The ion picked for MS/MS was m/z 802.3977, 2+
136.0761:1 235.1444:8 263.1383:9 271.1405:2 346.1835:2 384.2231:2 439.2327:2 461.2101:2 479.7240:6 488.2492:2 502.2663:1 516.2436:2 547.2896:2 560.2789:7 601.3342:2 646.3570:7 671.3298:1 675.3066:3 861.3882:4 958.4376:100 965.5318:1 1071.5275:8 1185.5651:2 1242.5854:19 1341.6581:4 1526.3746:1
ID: VYVGNLPWDVDNGR - 0.99
Modifications: none
Explained intensity: 95%
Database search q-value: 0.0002
Observed mass: 1602.781 Da
Order taken from the database: V1-Y2, N12-R14
Assignments:
- 136.0761: Imm-Y
- 235.1444: a2
- 263.1383: b2
- 271.1405: int(VGN)
- 346.1835: y3
- 384.2231: int(VGNL)
- 461.2101: y4
- 479.7240: y8^2+
- 516.2436: b5-NH3
- 560.2789: y5
- 646.3570: b6
- 671.3298: y12^2+
- 675.3066: y6
- 861.3882: y7
- 958.4376: y8
- 1071.5275: y9
- 1185.5651: y10
- 1242.5854: y11
- 1341.6581: y12

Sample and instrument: The analysed material came from Arabidopsis thaliana. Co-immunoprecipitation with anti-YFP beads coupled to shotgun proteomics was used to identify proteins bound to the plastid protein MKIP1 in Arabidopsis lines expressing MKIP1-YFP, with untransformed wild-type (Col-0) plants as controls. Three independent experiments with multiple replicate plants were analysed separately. Sample conditions: strain: Col-0; extract: anti-YFP co-immunoprecipitate. The protease here was trypsin. MS used: Q Exactive. Fragment peaks have been charge-reduced to 1+ wherever their charge could be determined.